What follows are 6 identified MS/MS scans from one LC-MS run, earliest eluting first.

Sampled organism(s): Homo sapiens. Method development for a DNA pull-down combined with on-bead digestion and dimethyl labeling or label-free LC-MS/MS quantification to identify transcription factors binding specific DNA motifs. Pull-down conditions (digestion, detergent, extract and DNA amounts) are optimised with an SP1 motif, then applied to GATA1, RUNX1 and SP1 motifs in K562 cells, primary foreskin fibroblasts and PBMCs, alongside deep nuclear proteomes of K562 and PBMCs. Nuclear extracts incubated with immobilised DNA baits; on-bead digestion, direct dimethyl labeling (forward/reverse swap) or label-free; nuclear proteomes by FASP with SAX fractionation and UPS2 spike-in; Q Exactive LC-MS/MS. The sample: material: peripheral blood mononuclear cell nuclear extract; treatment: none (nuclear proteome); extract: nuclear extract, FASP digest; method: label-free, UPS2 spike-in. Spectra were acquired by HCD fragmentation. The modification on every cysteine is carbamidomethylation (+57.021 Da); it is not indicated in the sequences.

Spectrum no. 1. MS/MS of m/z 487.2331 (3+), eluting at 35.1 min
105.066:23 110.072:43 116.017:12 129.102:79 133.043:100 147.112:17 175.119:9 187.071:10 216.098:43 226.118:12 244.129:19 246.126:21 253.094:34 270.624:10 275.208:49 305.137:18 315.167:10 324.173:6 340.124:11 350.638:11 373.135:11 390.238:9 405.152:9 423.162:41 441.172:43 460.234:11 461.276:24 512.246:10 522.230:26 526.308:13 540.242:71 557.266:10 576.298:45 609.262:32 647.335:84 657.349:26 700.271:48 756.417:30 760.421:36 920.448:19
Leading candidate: HDSTVCLADADKK 99%
Backbone bonds with an ion: 11 of 12
From protein: Actin-related protein 2/3 complex subunit 1B (ARPC1B, O15143)
Peaks accounted for: y1 (147.11) | y2 (275.21) | y3 (390.24) | y4 (461.28) | y5 (576.30) | y6 (647.34) | y6++ (324.17) | y7 (760.42) | y8 (920.45) | b2 (253.09) | b3 (340.12) | b4 (441.17) | b5 (540.24) | b5++ (270.62) | b6 (700.27) | b6++ (350.64) | y1-H2O (129.10) | y6-H2O++ (315.17) | b4-H2O (423.16) | b5-H2O (522.23) | a5 (512.25) | int AD (187.07) | int DK (244.13) | int ADAD (373.14) | immonium H (110.07) | immonium C(cam) (133.04)

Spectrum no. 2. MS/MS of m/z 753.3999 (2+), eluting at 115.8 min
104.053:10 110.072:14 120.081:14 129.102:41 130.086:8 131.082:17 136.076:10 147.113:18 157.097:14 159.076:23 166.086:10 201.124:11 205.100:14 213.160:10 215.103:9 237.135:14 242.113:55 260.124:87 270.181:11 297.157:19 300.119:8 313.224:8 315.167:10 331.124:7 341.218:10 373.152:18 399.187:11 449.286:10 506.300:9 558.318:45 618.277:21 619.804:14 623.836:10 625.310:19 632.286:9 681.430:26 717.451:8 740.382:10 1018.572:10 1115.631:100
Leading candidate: SATMPSDVLEVTKK 90%
Backbone bonds with an ion: 6 of 13
From protein: Eukaryotic initiation factor 4A-I (EIF4A1, P60842)
Peaks accounted for: y1 (147.11) | y6 (717.45) | y9 (1018.57) | y10 (1115.63) | y10++ (558.32) | y11++ (623.84) | b2 (159.08) | b3 (260.12) | y1-H2O (129.10) | y1-NH3 (130.09) | b3-H2O (242.11) | b4-H2O (373.15) | a2 (131.08) | int VT (201.12) | int VL (213.16) | int DV (215.10) | int PSD (300.12) | int PSDV (399.19) | immonium M (104.05)

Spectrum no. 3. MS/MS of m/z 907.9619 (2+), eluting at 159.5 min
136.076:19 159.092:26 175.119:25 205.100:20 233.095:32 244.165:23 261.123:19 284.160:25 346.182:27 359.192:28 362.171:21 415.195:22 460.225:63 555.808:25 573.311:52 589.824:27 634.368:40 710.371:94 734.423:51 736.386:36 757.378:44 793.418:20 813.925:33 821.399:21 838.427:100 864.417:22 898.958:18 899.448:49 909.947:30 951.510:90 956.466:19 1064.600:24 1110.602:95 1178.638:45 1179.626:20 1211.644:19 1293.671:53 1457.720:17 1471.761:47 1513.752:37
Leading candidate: STIGYDNIIQHLNNGR 99%
Backbone bonds with an ion: 13 of 15
From protein: Proline-serine-threonine phosphatase-interacting protein 2 (PSTPIP2, Q9H939)
Peaks accounted for: y1 (175.12) | y3 (346.18) | y4 (460.23) | y5 (573.31) | y6 (710.37) | y7 (838.43) | y8 (951.51) | y9 (1064.60) | y10 (1178.64) | y10++ (589.82) | y11 (1293.67) | y13 (1513.75) | y13++ (757.38) | y14++ (813.93) | b4 (359.19) | b8 (864.42) | y7-NH3 (821.40) | b3-H2O (284.16) | precursor-H2O++ (898.96) | precursor-NH3++ (899.45) | immonium Y (136.08)

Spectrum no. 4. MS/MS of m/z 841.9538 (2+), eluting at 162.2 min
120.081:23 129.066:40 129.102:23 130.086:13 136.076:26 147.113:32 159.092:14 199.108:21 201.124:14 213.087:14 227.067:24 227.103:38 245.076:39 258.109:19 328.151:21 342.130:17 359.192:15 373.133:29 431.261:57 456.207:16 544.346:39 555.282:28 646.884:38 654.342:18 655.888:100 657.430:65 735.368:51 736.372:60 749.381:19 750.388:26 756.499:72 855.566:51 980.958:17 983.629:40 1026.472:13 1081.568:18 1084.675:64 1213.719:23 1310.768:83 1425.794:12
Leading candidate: GAEDPETQVVLINAVK 99%
Backbone bonds with an ion: 12 of 15
From protein: Talin-1 (TLN1, Q9Y490)
Peaks accounted for: y1 (147.11) | y4 (431.26) | y5 (544.35) | y6 (657.43) | y7 (756.50) | y8 (855.57) | y9 (983.63) | y10 (1084.68) | y11 (1213.72) | y12 (1310.77) | y12++ (655.89) | y13 (1425.79) | b2 (129.07) | b3 (258.11) | b4 (373.13) | b10 (1026.47) | y1-H2O (129.10) | y1-NH3 (130.09) | y12-H2O++ (646.88) | int PE-CO (199.11) | int DP (213.09) | int ED-H2O (227.07) | int PE (227.10) | int ED (245.08) | int PET (328.15) | int EDP (342.13) | int PETQ (456.21) | int PETQV (555.28) | int PETQVV (654.34)

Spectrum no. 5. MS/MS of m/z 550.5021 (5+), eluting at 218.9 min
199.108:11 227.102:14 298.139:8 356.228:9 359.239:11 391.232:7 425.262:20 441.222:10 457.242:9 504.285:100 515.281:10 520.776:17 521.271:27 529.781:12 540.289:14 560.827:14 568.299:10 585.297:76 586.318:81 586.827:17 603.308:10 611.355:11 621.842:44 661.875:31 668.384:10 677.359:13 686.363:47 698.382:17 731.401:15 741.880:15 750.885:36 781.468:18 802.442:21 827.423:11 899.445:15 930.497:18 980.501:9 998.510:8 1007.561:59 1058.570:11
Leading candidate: KLEGSAPTDVLDSLTTIPELKDHLR 99%
Backbone bonds with an ion: 12 of 24
From protein: Fermitin family homolog 3 (FERMT3, Q86UX7)
Peaks accounted for: y3 (425.26) | y4 (540.29) | y5 (668.38) | y6 (781.47) | y8 (1007.56) | y8++ (504.29) | y9++ (560.83) | y10++ (611.36) | y11++ (661.88) | b5 (515.28) | b6 (586.32) | b9 (899.45) | b10 (998.51) | b9-H2O++ (441.22) | b10-H2O (980.50) | int PT (199.11) | int PE (227.10)

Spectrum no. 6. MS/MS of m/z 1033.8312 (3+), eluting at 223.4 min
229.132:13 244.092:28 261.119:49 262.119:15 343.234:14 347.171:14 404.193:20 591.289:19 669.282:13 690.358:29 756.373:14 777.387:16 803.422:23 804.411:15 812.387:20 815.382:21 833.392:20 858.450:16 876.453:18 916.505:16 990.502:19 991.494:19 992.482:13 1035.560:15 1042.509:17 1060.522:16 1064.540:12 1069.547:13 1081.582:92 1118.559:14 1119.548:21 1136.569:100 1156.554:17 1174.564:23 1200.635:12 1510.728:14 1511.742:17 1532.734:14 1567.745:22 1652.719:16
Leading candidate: FGGFGGPGGVGGLGGPGGFGPGGYPGGIHEVSVNQ 90%
Backbone bonds with an ion: 9 of 34
From protein: Keratin, type II cytoskeletal 2 epidermal (KRT2, P35908)
Peaks accounted for: y2 (261.12) | y7 (812.39) | y11 (1136.57) | y15 (1510.73) | y16 (1567.75) | b3 (262.12) | b10 (833.39) | b13 (1060.52) | b15 (1174.56) | b19 (1532.73) | y2-NH3 (244.09) | y11-H2O (1118.56) | y11-NH3 (1119.55) | b10-H2O (815.38) | b13-H2O (1042.51) | b15-H2O (1156.55) | int PGGIHE (591.29) | y15 M+1 (1511.74)